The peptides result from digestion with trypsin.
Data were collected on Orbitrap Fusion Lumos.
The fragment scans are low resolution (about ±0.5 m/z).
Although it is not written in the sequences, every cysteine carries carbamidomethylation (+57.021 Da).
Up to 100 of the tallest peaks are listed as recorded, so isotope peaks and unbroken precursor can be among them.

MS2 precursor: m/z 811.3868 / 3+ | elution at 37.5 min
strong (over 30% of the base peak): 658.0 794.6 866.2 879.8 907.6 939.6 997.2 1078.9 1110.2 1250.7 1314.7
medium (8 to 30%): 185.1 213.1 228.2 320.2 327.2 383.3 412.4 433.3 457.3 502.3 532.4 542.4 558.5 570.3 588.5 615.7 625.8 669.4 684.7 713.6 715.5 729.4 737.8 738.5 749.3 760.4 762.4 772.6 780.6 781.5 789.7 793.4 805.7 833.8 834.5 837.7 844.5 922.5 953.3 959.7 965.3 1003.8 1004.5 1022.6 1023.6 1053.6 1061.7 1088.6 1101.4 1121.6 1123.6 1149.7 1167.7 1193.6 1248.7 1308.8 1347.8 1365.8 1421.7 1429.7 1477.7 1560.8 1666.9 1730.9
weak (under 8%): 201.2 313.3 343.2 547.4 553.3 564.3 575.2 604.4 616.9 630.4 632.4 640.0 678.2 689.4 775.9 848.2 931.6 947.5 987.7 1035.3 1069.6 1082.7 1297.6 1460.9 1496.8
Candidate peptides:
- VLGGIDFGLMDPETYRDM(+15.99)SATK: 99%
Precursor error: -0.6 ppm
Share of listed intensity explained: 32%
Bonds covered: 11 of 21
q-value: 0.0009
Precursor neutral mass: 2431.139 Da
Order not fixed by the main ion series: V1-L2, P12-E13, T14-D17, M18-K22
What each peak is: a2 (185.1), b2 (213.1), b4 (327.2), y5 (553.3), y11^2 (658.0), y12^2 (715.5), precursor-18^3 (805.7), y14^2 (837.7), a9 (844.5), y15^2 (866.2), y16^2 (939.6), y17^2 (997.2), y18^2 (1053.6), y9 (1088.6), y20^2 (1110.2), y11-17 (1297.6), y11 (1314.7), y12 (1429.7), y13 (1560.8), y15 (1730.9)